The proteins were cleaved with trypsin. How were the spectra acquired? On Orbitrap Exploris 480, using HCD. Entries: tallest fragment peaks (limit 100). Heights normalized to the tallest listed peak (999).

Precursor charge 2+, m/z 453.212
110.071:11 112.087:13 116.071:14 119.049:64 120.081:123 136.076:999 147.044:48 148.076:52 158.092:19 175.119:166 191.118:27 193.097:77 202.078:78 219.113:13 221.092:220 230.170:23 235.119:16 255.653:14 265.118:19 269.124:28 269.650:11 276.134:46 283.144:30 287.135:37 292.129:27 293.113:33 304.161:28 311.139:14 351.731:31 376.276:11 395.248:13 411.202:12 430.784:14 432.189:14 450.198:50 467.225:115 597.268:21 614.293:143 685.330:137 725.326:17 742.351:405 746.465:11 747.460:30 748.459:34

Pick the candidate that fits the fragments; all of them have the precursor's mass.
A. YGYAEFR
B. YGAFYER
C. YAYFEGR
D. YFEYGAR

The peptide is YGAFYER (B). Matched b and y ions per candidate: 4 for A, 8 for B, 2 for C and 3 for D.

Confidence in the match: firm, 99%
Peaks accounted for: 136.076 (Imm-Y) | 742.351 (y6) | 221.092 (b2) | 175.119 (y1) | 614.293 (y4) | 685.330 (y5) | 120.081 (Imm-F) | 467.225 (y3) | 193.097 (a2) | 450.198 (y3-NH3) | 276.134 (GAF internal) | 287.135 (y2-NH3) | 293.113 (YE internal) | 283.144 (FY-CO internal) | 304.161 (y2) | 292.129 (b3) | 191.118 (AF-CO internal) | 597.268 (y4-NH3) | 158.092 (y1-NH3) | 265.118 (YE-CO internal) | 725.326 (y6-NH3) | 311.139 (FY internal) | 219.113 (AF internal) | 112.087 (Imm-R-NH3)